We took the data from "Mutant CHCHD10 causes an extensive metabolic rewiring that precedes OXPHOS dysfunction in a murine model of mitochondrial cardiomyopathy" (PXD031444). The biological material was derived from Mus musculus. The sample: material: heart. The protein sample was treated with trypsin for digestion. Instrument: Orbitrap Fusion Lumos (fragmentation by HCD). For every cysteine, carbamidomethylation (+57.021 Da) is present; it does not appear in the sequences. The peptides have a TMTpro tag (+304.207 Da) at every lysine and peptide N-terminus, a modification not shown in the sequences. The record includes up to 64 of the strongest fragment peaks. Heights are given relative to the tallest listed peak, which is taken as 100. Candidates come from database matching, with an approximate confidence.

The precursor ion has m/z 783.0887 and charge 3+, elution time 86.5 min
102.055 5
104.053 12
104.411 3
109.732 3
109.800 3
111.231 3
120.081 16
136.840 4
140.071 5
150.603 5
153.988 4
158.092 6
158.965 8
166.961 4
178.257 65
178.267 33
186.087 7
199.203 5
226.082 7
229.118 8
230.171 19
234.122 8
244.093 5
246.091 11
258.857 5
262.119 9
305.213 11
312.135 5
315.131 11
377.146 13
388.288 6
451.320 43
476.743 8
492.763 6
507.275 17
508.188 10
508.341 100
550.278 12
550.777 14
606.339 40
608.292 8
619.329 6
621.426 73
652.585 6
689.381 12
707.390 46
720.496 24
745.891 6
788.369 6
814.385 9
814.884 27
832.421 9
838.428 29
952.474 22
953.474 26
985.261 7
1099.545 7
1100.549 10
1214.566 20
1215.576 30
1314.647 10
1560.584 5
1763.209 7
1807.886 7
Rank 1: SDVTMNFDVENAVLGK
ID confidence: firm, 99%
Close rivals: nothing close
Precursor mass error: +2.4 ppm | Backbone bonds with an ion: 11 of 15 | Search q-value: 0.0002 | Protein's organism: Mus musculus | Stretches of unproven order: S1-D2, V9-A12
Peak assignments: {"imm E": 102.055, "imm M": 104.053, "imm F": 120.081, "int NA-CO": 158.092, "int NA": 186.087, "int EN-H2O": 226.082, "int VE": 229.118, "int NF-CO": 234.122, "int EN": 244.093, "int MN": 246.091, "int NF": 262.119, "cleaved tag": 305.213, "int ENA": 315.131, "int NFD": 377.146, "y1": 451.320, "b2": 507.275, "int MNFD": 508.188, "y2": 508.341, "b3": 606.339, "y3": 621.426, "b4-H2O": 689.381, "b4": 707.390, "y4": 720.496, "b5": 838.428, "b6": 952.474, "b6 iso1": 953.474, "b7": 1099.545, "b7 iso1": 1100.549, "b8": 1214.566}